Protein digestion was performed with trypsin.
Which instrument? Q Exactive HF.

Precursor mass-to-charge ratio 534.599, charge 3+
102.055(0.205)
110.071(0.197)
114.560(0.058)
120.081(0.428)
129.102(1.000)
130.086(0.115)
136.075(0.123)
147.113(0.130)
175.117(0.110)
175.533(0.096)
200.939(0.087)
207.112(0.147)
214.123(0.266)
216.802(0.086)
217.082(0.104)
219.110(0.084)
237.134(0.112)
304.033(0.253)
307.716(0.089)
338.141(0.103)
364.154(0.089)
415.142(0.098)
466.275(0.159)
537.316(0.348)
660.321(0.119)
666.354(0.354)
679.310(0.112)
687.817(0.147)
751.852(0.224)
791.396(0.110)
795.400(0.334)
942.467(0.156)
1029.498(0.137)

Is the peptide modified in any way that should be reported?
No modification to report.

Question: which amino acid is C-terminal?
That is lysine (K).

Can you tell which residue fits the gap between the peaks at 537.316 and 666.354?
A residue mass of 129.043, that of glutamate (E), matches the observed gap of 129.038.

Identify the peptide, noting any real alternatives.
VKESESFEEAYRK
Chance of being right: 99%

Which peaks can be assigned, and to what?
129.10: y1-H2O
120.08: imm. F
666.35: y5
537.32: y4
795.40: y6
751.85: y12^2
102.06: imm. E
466.28: y3
942.47: y7
687.82: y11^2
1029.50: y8
147.11: y1
136.08: imm. Y
660.32: b6
130.09: y1-NH3
679.31: y11-NH3^2
217.08: internal ES